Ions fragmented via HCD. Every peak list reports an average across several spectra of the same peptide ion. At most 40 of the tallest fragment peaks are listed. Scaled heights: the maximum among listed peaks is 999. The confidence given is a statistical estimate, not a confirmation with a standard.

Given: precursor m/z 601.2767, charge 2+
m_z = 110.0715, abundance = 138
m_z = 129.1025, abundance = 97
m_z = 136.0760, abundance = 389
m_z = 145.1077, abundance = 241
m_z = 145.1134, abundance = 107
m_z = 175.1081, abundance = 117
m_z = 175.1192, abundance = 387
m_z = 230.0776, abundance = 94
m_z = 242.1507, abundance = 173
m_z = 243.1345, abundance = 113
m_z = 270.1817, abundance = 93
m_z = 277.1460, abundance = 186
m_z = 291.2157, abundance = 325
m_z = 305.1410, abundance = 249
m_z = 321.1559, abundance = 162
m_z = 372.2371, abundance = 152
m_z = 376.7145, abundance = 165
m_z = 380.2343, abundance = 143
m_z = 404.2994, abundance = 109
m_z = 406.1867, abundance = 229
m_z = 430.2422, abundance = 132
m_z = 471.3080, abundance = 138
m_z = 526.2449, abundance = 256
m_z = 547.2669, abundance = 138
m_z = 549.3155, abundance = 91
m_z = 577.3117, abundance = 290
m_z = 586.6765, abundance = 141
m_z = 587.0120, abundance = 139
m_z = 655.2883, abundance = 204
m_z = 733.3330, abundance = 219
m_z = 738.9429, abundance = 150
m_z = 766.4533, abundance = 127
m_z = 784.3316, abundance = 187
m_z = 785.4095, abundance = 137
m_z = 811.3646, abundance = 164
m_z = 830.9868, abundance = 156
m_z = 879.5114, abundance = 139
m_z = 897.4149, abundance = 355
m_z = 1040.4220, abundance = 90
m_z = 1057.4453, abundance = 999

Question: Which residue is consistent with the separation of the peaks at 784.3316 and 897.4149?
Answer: The interval measures 113.0833 and matches leucine or isoleucine (L/I), residue mass 113.0841.

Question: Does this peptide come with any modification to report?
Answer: Reportable modification: yes; an iTRAQ 4-plex tag on the N-terminus and carbamidomethylation on C1.

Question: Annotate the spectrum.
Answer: 175.1192 [y1 +R], 526.2449 [y4 +GMY], 655.2883 [y5 +E], 784.3316 [y6 +E], 897.4149 [y7 +L], 305.1410 [b1 +[+144.1021]-C[+57.0215]], 547.2669 [b3 +LE], 733.3330 [b5 +EG], 321.1559 [y2-NH3], 277.1460 [a1], 136.0760 [Y immonium], 145.1077 [cleaved tag]

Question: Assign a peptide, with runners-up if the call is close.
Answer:
1. [+144.1021]-C[+57.0215]LEEGMYR, 0.99

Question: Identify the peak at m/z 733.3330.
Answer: m/z 733.3330 is identified as b5, representing the first 5 residues (CLEEG), charge 1+.